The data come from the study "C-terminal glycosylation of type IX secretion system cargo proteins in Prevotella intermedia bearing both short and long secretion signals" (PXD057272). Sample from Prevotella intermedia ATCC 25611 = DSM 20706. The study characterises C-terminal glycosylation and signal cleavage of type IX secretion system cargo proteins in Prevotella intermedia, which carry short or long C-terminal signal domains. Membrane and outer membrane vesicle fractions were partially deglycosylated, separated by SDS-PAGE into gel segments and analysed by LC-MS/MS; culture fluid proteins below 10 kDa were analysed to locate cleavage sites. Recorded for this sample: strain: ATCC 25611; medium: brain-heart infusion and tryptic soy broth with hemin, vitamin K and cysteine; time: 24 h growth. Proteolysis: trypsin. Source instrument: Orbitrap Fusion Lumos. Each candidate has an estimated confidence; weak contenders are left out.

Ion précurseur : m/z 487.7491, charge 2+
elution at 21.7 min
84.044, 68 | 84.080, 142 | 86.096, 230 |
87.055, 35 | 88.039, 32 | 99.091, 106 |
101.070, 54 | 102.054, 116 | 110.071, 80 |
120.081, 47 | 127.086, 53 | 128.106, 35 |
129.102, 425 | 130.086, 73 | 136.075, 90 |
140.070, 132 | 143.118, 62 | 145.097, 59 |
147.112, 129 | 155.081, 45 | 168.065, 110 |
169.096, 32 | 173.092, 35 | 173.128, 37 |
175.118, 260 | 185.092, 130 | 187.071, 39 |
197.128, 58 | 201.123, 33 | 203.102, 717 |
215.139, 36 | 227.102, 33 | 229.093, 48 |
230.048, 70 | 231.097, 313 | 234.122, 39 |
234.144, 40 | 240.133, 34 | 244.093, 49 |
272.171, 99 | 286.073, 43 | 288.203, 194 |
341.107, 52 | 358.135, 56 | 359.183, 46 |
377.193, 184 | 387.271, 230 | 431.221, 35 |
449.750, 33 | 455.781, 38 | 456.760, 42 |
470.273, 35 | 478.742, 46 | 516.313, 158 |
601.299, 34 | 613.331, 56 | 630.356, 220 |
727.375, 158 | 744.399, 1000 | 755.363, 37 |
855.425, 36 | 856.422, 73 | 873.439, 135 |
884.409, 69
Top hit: TENNEVLR
Match confidence: 0.99
Modifications: none
Calculated monoisotopic mass: 973.4829 Da
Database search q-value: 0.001
Observed mass: 973.484 Da
Explained peaks: 744.399: y6; 203.102: a2; 231.097: b2; 175.118: y1; 86.096: imm L/I; 387.271: y3; 630.356: y5; 288.203: y2; 727.375: y6-NH3; 516.313: y4; 873.439: y7; 102.054: imm E; 856.422: y7-NH3; 84.044: imm E-H2O; 358.135: internal-ENN; 613.331: y5-NH3; 244.093: internal-EN; 229.093: internal-NN; 478.742: parent-H2O 2+; 855.425: y7-H2O; 87.055: imm N